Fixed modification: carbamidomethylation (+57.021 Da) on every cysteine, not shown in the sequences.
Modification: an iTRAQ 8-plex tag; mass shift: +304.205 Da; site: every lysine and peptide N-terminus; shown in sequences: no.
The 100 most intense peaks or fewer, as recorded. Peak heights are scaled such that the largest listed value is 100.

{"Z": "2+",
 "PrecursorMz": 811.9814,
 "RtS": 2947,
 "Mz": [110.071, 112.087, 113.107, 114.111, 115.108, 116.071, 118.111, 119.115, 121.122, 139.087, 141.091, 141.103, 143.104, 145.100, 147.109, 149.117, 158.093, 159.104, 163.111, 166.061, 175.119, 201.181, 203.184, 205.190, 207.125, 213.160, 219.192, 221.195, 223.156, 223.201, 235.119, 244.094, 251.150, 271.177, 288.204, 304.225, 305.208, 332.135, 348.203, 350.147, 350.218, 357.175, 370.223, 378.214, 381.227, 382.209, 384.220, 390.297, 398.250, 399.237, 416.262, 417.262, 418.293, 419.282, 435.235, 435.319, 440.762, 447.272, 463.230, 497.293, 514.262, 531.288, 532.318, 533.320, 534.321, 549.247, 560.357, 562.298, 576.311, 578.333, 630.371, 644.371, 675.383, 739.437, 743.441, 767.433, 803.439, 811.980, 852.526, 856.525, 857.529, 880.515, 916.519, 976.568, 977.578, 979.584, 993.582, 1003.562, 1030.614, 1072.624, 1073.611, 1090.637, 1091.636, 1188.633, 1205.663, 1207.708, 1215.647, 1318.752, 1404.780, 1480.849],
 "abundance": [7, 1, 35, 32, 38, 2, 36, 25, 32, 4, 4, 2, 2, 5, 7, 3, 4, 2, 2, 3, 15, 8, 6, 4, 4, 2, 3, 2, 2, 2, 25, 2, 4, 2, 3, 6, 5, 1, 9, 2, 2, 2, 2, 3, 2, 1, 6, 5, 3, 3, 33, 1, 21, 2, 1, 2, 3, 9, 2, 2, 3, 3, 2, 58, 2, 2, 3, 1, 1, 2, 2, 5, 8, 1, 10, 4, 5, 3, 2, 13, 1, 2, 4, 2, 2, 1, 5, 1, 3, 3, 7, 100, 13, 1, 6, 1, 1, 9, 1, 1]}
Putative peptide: LDPHLVLDQLR
How sure: near certain
Other contenders: n/a
PTMs: only the fixed ones | Molecular formula: C66[13C]7H123N20[15N]O20 | Theoretical neutral mass: 1621.9458 Da | Matched intensity: 83% | Backbone bonds with an ion: 10 of 10 | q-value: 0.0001
Peak annotations:
- 110.071: Imm-H
- 112.087: Imm-R-NH3
- 113.107: reporter ion
- 114.111: reporter ion
- 115.108: reporter ion
- 118.111: reporter ion
- 119.115: reporter ion
- 121.122: reporter ion
- 158.093: y1-NH3
- 175.119: y1
- 207.125: PH-CO internal
- 213.160: LV internal
- 223.156: HL-CO internal
- 235.119: PH internal
- 244.094: DQ internal
- 251.150: HL internal
- 271.177: y2-NH3
- 288.204: y2
- 348.203: PHL internal
- 350.147: DPH internal
- 350.218: HLV internal
- 357.175: LDQ internal
- 390.297: a1
- 398.250: y3-H2O
- 399.237: y3-NH3
- 416.262: y3
- 417.262: y3 iso1
- 418.293: b1
- 440.762: b5++
- 447.272: PHLV internal
- 463.230: DPHL internal
- 497.293: y8++
- 514.262: y4-NH3
- 531.288: y4
- 533.320: b2
- 534.321: b2 iso1
- 560.357: PHLVL internal
- 630.371: b3
- 644.371: y5
- 675.383: PHLVLD internal
- 739.437: a4
- 743.441: y6
- 767.433: b4
- 811.980: parent++
- 852.526: a5
- 856.525: y7
- 857.529: y7 iso1
- 880.515: b5
- 976.568: y8-NH3
- 977.578: y8-NH3 iso1
- 979.584: b6
- 993.582: y8
- 1072.624: y9-H2O
- 1073.611: y9-NH3
- 1090.637: y9
- 1091.636: y9 iso1
- 1188.633: y10-NH3
- 1205.663: y10
- 1207.708: b8

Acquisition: The sample comes from Capra hircus. Conditions of this sample: strain: Anhui white goat; material: ovary; itraq mix: prepubertal and pubertal ovaries. The proteins had been digested by trypsin. These spectra were measured on Q Exactive HF.